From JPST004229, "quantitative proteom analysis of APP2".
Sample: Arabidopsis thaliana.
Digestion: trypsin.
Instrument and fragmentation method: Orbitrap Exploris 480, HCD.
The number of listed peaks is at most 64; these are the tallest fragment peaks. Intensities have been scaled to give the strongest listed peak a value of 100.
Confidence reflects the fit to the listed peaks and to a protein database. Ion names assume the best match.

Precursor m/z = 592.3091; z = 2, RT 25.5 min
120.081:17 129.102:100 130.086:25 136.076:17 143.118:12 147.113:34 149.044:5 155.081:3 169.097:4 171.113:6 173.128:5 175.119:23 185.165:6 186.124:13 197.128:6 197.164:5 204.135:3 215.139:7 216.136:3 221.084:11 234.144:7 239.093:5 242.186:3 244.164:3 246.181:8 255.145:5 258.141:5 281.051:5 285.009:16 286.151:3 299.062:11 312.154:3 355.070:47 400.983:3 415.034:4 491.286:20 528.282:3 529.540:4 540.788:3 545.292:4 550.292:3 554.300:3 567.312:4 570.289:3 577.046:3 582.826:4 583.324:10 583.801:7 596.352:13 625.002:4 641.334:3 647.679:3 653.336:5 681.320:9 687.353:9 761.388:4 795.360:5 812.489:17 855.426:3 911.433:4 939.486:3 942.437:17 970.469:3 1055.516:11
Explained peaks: 147.113 y1+ | 681.320 y6+ | 795.360 y7+ | 942.437 y8+ | 1055.516 y9+ | 242.186 b2+ | 761.388 b7+ | 129.102 y1-H2O+ | 130.086 y1-NH3+ | 258.141 y2-H2O+ | 583.801 p-NH3++ | 120.081 imm. F
Rank 1: KLFNSGNFEK - very high, 99%
Elemental formula: C54H82N14O16; Monoisotopic mass: 1182.6033 Da; Mass error: +0.3 ppm; Intensity explained: 38%; Bonds covered: 6 of 9; Measured neutral mass: 1182.604 Da; Order not shown by the fragments: S5-N7, F8-E9